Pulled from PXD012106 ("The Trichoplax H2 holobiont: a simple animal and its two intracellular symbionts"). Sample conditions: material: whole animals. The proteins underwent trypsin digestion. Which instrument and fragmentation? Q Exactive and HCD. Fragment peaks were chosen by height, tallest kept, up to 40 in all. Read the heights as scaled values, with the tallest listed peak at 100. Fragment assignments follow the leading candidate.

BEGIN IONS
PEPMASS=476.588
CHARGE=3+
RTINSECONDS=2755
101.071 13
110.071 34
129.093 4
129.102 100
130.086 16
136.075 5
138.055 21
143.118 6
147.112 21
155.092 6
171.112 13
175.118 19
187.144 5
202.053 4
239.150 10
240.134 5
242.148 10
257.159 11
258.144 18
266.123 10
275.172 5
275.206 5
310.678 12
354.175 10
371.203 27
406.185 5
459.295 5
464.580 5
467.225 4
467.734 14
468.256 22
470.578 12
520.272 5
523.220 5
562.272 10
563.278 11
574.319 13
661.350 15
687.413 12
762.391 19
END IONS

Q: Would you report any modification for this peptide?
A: No modification to report.

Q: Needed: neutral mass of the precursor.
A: 1426.742 Da, calculated as (m/z − 1.00728) × 3.

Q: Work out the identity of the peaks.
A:
* 147.11 = y1+
* 275.17 = y2+
* 459.30 = y4+
* 574.32 = y5+
* 661.35 = y6+
* 762.39 = y7+
* 257.16 = b2+
* 371.20 = b4+
* 468.26 = b5+
* 129.10 = y1-H2O+
* 130.09 = y1-NH3+
* 258.14 = y2-NH3+
* 520.27 = y10-H2O++
* 239.15 = b2-H2O+
* 240.13 = b2-NH3+
* 354.18 = b4-NH3+
* 470.58 = p-H2O+++
* 101.07 = imm Q

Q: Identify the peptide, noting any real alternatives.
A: KQGGPPTTSDAIQK 99%

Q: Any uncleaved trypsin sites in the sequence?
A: The number of missed sites is 1: after K1.

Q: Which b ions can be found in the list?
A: b2, b4 and b5.

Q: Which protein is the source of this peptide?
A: Charged multivesicular body protein 4b (TRIADDRAFT_37535, B3RV79, Trichoplax adhaerens), residues 5 to 18.

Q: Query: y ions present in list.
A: y1, y2, y4, y5, y6 and y7.